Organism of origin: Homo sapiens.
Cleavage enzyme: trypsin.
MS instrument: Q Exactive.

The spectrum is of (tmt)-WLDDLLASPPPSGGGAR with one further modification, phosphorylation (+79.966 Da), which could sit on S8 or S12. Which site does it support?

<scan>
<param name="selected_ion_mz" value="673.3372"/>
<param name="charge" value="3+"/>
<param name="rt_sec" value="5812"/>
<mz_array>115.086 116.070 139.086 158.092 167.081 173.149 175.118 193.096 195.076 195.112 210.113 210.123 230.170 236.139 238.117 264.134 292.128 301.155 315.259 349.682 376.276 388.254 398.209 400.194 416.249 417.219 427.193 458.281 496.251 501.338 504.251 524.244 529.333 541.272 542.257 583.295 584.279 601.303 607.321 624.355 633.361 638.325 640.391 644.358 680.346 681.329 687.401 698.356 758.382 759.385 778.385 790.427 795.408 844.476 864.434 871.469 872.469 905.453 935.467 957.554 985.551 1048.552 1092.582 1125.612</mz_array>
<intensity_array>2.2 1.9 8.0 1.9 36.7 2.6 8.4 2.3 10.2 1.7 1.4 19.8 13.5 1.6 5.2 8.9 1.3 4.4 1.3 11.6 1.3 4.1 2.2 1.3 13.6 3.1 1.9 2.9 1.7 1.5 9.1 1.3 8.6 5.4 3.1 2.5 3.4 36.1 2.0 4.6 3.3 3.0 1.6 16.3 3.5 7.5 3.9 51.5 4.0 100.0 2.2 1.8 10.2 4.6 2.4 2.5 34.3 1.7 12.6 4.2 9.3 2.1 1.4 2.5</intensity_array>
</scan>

On the basis of y8^2 at 349.682, y7 at 601.303 and y8 at 698.356, the site that fits is S8, not S12. With the modification at S8, the peptide reads (tmt)-WLDDLLAS(ph)PPPSGGGAR.

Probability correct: 0.99
Peaks accounted for: y1-NH3 158.092, y1 175.118, int PP 195.112, intact tag 230.170, y7^2 301.155, y8^2 349.682, a1 388.254, y9^2 398.209, y5-NH3 400.194, b1 416.249, y5 417.219, int PSGGGA 427.193, a2 501.338, y6 504.251, b2 529.333, y7-H2O 583.295, y7-NH3 584.279, y7 601.303, b3 644.358, y8-H2O 680.346, y8-NH3 681.329, y8 698.356, b4 759.385, y9-NH3 778.385, y9 795.408, a5 844.476, y10-H3PO4 864.434, b5 872.469, y11-H3PO4 935.467, a6 957.554, b6 985.551, y12-H3PO4 1048.552, b8-H3PO4 1125.612